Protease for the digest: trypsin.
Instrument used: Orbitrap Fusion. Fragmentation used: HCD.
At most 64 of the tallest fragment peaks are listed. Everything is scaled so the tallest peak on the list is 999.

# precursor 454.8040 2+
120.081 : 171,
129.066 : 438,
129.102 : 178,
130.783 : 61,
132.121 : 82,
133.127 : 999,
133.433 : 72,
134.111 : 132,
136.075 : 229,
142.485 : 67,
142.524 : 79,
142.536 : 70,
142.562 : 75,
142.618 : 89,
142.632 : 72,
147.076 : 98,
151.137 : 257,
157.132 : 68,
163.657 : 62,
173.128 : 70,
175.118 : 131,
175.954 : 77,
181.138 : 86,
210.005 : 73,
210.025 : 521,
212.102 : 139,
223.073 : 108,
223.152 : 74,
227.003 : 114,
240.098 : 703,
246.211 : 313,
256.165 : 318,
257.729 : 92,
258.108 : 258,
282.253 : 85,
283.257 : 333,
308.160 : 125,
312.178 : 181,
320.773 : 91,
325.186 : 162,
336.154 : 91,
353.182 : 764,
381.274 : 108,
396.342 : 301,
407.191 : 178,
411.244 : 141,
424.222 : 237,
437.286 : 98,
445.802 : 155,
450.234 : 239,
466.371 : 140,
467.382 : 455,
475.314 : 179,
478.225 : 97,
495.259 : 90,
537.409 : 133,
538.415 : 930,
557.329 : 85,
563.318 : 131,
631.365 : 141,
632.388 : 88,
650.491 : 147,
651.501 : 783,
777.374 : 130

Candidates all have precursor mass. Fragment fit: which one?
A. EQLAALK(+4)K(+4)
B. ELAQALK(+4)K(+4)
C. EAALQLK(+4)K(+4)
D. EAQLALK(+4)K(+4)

It is A, EQLAALK(+4)K(+4). Per candidate, the matched b and y ions number 7 for A, 4 for B, 3 for C and 4 for D.

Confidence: firm, 99%
Peak identities: 133.127 y1-H2O; 134.111 y1-NH3; 151.137 y1; 240.098 b2-H2O; 246.211 internal LK(+4); 256.165 internal LAA; 258.108 b2; 283.257 y2; 353.182 b3-H2O; 396.342 y3; 424.222 b4-H2O; 445.802 prec-H2O^2; 467.382 y4; 495.259 b5-H2O; 538.415 y5; 651.501 y6